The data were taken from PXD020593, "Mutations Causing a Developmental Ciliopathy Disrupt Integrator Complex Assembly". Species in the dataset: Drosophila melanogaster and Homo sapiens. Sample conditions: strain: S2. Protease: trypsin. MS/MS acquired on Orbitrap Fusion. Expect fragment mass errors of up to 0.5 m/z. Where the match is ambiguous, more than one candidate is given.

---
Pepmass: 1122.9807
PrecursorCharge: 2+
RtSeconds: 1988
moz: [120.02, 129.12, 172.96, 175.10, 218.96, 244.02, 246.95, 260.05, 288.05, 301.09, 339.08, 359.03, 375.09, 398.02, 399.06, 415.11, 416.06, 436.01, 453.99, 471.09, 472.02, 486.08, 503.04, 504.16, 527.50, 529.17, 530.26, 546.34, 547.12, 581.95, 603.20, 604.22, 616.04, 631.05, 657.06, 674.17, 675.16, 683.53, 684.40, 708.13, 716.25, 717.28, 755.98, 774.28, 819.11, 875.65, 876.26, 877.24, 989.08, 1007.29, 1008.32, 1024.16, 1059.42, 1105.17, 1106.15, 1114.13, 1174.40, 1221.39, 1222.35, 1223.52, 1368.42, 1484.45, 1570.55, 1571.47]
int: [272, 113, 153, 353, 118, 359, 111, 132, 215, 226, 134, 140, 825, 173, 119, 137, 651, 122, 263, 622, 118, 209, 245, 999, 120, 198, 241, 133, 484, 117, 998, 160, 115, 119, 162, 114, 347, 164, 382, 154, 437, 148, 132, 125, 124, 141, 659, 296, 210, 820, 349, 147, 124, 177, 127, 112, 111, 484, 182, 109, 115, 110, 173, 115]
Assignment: GDQDMQSDFVDMC(cam)IVESLR, 99%
Elemental formula: C91H145N25O35S3
Error: -1.3 ppm
Intensity explained: 62%
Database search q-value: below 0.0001
Taxon: Drosophila melanogaster
Assignments:
- 175.10: y1
- 288.05: y2
- 375.09: y3
- 504.16: y4
- 603.20: y5
- 716.25: y6
- 876.26: y7
- 1007.29: y8
- 1221.39: y10
- 1368.42: y11
- 1570.55: y13
- 172.96: b2
- 301.09: b3
- 416.06: b4
- 547.12: b5
- 675.16: b6
- 1024.16: b9
- 486.08: y4-H2O
- 398.02: b4-H2O
- 529.17: b5-H2O
- 657.06: b6-H2O
- 1114.13: precursor-H2O(2+)
- 120.02: immonium F
- 604.22: y5 isotope
- 717.28: y6 isotope
- 1008.32: y8 isotope
- 1222.35: y10 isotope
- 1571.47: y13 isotope